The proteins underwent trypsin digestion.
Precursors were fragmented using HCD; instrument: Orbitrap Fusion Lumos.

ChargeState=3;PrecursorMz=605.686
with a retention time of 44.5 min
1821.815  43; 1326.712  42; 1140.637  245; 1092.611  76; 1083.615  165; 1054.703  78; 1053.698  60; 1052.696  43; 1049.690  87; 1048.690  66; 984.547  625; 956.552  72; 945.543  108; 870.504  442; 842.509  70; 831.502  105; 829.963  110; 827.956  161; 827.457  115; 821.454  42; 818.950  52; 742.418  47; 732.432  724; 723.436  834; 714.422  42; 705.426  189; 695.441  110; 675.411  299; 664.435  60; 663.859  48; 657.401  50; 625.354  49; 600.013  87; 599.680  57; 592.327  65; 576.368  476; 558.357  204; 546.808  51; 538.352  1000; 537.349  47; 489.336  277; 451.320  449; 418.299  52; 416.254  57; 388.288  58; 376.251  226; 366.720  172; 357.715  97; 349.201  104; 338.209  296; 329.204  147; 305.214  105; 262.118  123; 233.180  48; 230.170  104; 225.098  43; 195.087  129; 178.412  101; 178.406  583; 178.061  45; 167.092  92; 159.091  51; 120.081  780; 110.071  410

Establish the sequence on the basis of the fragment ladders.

The precursor is at m/z 605.686, its charge is 3+, and its neutral mass is 1814.036 Da.

y ions read from the C-terminal end; the starting point is water plus a proton (19.018):
y1 451.320: +432.302 = K(+304.21)
y2 538.352: +87.032 = S
y3 675.411: +137.059 = H
y4 732.432: +57.021 = G
y5 831.502: +99.070 = V
y6 945.543: +114.041 = N
y7 1092.611: +147.068 = F
y9 1326.712: +234.101 = possibly A + Y, or F + S, or H + P
MH+ - last y ion: 488.33 = possibly A + L/I, after taking off the terminal +304.21

The b ladder begins at 1.007 (a proton) and is read from the N-terminus:
b1 376.251: +375.244 = A with the terminal +304.21
b2 489.336: +113.085 = L/I
b3 576.368: +87.032 = S
b4 723.436: +147.068 = F
b5 870.504: +147.068 = F
b6 984.547: +114.043 = N
b7 1083.615: +99.068 = V
b8 1140.637: +57.022 = G
The last b ion falls 656.40 short of MH+ minus water, which corresponds to an open gap

Matched peptide: [TMTpro]-AISFFNVGHSK[TMTpro]. Calculated mass: 1814.034 Da. Telling L from I takes more than these masses.

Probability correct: 0.99
Assigned peaks:
451.320 → y1
538.352 → y2
675.411 → y3
338.209 → y3^2
732.432 → y4
366.720 → y4^2
831.502 → y5
416.254 → y5^2
945.543 → y6
1092.611 → y7
546.808 → y7^2
1326.712 → y9
663.859 → y9^2
376.251 → b1
489.336 → b2
576.368 → b3
723.436 → b4
870.504 → b5
984.547 → b6
1083.615 → b7
1140.637 → b8
657.401 → y3-18
329.204 → y3-18^2
714.422 → y4-18
357.715 → y4-18^2
558.357 → b3-18
705.426 → b4-18
695.441 → a4
842.509 → a5
956.552 → a6
599.680 → precursor-18^3
600.013 → precursor-17^3
167.092 → internal-GH-28
195.087 → internal-GH
225.098 → internal-HS
262.118 → internal-FN
110.071 → Imm-H
120.081 → Imm-F
305.214 → intact tag